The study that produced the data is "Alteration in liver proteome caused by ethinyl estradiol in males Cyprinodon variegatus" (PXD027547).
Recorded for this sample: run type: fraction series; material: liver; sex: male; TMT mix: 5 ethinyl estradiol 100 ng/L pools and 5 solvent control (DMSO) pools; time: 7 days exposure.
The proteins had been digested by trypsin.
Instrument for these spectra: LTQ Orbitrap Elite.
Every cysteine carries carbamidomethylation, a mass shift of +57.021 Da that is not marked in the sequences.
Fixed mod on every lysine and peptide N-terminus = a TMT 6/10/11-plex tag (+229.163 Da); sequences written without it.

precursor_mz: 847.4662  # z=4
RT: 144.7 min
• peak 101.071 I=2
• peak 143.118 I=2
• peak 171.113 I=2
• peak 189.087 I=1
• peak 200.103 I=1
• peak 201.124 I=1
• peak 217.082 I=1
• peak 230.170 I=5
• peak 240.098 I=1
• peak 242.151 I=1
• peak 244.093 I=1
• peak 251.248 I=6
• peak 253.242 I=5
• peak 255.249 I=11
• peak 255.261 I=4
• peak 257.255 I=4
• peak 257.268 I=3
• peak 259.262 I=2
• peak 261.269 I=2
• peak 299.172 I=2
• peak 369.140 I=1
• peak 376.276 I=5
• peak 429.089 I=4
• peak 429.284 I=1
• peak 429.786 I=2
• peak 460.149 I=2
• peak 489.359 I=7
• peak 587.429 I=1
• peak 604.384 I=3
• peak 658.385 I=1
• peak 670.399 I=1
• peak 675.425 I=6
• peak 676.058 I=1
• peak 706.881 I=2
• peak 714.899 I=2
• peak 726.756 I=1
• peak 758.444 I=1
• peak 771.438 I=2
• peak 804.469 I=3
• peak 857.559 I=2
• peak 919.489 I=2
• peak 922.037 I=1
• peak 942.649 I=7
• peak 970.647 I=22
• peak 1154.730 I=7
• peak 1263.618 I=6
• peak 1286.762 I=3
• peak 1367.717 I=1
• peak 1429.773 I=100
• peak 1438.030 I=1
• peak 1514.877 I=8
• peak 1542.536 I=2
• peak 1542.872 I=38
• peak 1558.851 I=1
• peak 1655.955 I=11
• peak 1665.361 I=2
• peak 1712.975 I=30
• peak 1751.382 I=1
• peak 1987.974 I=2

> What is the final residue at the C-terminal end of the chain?
Lysine (K)

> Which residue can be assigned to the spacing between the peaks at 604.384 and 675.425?
Here the gap is 71.041, a match for alanine (A) with its residue mass of 71.037.

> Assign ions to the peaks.
m/z 376.276: y1 +K
m/z 489.359: y2 +L
m/z 604.384: y3 +D
m/z 675.425: y4 +A
m/z 804.469: y5 +E
m/z 919.489: y6 +D
m/z 1263.618: y9 +SEQ
m/z 587.429: b1 +K
m/z 857.559: b4 +GVN
m/z 429.284: b4(2+)
m/z 970.647: b5 +L
m/z 1154.730: b7 +PS
m/z 1429.773: b9 +CD
m/z 1542.872: b10 +L
m/z 1655.955: b11 +I
m/z 1712.975: b12 +G
m/z 706.881: b9-NH3(2+)
m/z 942.649: a5
m/z 1514.877: a10
m/z 143.118: internal IG-CO
m/z 171.113: internal IG
m/z 189.087: internal SE-CO
m/z 200.103: internal QA
m/z 217.082: internal SE
m/z 242.151: internal LQ
m/z 244.093: internal QD
m/z 299.172: internal GLQ
m/z 460.149: internal PSCD
m/z 101.071: imm Q
m/z 230.170: tag ion

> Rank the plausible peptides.
KGVNLPSCDLIGLQAVSEQDEADLK, 99%

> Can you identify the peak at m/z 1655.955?
That's b11 at m/z 1655.955, in other words the first 11 residues (KGVNLPSCDLI), charge 1+.